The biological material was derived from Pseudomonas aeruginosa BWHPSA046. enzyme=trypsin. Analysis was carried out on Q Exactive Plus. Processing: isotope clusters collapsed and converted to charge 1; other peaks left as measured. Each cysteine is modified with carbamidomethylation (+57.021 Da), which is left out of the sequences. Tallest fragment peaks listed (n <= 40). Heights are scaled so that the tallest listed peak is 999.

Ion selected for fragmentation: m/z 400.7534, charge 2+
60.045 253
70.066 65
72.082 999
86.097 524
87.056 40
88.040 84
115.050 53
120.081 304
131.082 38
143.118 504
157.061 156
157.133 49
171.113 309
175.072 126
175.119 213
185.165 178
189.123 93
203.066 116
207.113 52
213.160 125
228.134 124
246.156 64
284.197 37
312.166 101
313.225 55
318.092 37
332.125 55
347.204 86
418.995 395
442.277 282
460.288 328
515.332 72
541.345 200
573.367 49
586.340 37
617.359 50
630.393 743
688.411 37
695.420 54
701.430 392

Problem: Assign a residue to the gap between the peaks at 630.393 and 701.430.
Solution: The peaks are 71.037 apart, matching alanine (A) with residue mass 71.037.

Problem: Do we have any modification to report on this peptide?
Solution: Modifications to report: none.

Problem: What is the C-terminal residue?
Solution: Arginine (R)

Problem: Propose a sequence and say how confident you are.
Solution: VAGILTAR
P(correct): 99%

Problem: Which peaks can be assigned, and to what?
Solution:
| m/z | ion |
|---|---|
| 175.12 | y1 |
| 246.16 | y2 |
| 347.20 | y3 |
| 460.29 | y4 |
| 573.37 | y5 |
| 630.39 | y6 |
| 701.43 | y7 |
| 171.11 | b2 |
| 228.13 | b3 |
| 442.28 | y4-H2O |
| 143.12 | a2 |
| 284.20 | internal GIL |
| 72.08 | imm. V |
| 86.10 | imm. L/I |

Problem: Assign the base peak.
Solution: That peak, m/z 72.082, is imm. V: the immonium ion of valine.

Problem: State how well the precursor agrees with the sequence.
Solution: Error in ppm: +0.8 (calculated m/z 400.7531).

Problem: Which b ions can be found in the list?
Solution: b2 and b3.